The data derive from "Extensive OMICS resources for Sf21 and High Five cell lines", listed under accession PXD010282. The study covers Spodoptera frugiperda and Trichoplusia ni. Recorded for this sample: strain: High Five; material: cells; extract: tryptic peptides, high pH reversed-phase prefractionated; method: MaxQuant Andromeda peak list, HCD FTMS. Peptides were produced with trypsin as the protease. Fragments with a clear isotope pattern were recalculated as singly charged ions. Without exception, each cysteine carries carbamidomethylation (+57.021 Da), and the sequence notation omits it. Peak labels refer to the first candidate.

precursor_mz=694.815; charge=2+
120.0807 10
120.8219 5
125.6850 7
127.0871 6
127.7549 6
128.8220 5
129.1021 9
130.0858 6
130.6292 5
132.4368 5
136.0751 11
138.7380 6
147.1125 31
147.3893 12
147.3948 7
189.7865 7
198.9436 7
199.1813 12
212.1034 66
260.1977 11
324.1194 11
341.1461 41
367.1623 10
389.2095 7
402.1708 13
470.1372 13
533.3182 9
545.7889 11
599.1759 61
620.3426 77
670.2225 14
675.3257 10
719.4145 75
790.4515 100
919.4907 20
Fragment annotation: 147.1125 y1 +K | 260.1977 y2 +L | 533.3182 y4 +CL | 620.3426 y5 +S | 719.4145 y6 +V | 790.4515 y7 +A | 919.4907 y8 +E | 470.1372 b4 | 599.1759 b5 +E | 670.2225 b6 +A | 129.1021 y1-H2O | 130.0858 y1-NH3 | 324.1194 int PN[Ammonia-loss]E
Candidate sequences:
1) CDPN[Ammonia-loss]EAVSCLLK 70%